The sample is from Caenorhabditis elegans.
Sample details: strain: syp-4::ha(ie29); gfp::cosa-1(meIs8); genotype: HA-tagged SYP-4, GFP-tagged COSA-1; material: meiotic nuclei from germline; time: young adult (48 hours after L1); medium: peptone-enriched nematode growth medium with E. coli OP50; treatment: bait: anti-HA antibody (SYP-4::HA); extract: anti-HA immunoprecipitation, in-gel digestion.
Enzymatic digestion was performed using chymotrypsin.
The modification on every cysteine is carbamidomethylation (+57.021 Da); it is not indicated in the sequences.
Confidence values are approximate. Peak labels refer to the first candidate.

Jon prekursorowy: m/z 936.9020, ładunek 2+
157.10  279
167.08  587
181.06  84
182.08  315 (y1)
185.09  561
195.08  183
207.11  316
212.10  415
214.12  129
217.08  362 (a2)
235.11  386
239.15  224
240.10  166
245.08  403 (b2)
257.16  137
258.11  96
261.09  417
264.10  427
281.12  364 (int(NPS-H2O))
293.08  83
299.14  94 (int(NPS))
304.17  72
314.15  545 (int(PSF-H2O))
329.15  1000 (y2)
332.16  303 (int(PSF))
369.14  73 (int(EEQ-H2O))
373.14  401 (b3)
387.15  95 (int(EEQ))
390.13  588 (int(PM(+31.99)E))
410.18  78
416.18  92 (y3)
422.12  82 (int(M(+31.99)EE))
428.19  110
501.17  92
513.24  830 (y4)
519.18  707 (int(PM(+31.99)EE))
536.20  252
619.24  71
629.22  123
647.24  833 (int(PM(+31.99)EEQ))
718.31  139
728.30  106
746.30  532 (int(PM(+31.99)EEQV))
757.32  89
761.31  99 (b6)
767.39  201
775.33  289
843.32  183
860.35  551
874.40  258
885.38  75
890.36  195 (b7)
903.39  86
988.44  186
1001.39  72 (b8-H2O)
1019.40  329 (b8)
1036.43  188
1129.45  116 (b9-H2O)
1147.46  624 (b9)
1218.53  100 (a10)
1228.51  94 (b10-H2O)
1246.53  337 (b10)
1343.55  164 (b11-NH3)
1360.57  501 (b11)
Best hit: DEQKPM(+31.99)EEQVNPSFY
P(correct): 90%
PTMs: dioxidation on M6 | Chemical formula: C80H117N19O31S | Share of listed intensity explained: 57% | Cleavages seen: 11 of 14 | Protein match: Glutamate dehydrogenase (gdh-1, Q23621) | Location: 30-44 | Taxon: Caenorhabditis elegans | Order not shown by the fragments: D1-E2, K4-M6